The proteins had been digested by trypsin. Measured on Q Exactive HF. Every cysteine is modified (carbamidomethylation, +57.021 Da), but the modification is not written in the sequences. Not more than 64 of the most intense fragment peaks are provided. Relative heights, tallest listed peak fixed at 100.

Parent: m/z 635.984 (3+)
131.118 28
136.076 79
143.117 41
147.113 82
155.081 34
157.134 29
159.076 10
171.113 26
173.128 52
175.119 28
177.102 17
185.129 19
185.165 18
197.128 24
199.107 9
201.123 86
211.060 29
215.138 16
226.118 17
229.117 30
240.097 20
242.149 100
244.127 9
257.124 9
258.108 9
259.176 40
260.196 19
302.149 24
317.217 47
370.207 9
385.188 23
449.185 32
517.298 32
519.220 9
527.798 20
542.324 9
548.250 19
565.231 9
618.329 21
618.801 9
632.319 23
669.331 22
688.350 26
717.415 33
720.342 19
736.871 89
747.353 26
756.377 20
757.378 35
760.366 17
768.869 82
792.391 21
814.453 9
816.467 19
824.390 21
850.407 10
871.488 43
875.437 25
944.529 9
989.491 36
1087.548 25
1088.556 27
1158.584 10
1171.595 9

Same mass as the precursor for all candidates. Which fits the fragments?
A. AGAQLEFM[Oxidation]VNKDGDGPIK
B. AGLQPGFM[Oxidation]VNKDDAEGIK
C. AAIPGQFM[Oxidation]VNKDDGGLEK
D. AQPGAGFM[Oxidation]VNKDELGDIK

B

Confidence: high
Fragment assignments:
| m/z | ion |
|---|---|
| 147.113 | y1 |
| 240.097 | int(AEG-H2O) |
| 242.149 | b3 |
| 258.108 | int(AEG) |
| 260.196 | y2 |
| 302.149 | int(PGF) |
| 317.217 | y3 |
| 370.207 | b4 |
| 449.185 | int(PGFM[Oxidation]) |
| 517.298 | y5 |
| 548.250 | int(PGFM[Oxidation]V) |
| 632.319 | y6 |
| 688.350 | y13-CH4SO++ |
| 720.342 | y13++ |
| 736.871 | y14-CH4SO++ |
| 747.353 | y7 |
| 768.869 | y14++ |
| 824.390 | y15-NH3++ |
| 875.437 | y8 |
| 989.491 | y9 |
| 1088.556 | y10 |
| 1171.595 | y11-CH4SO |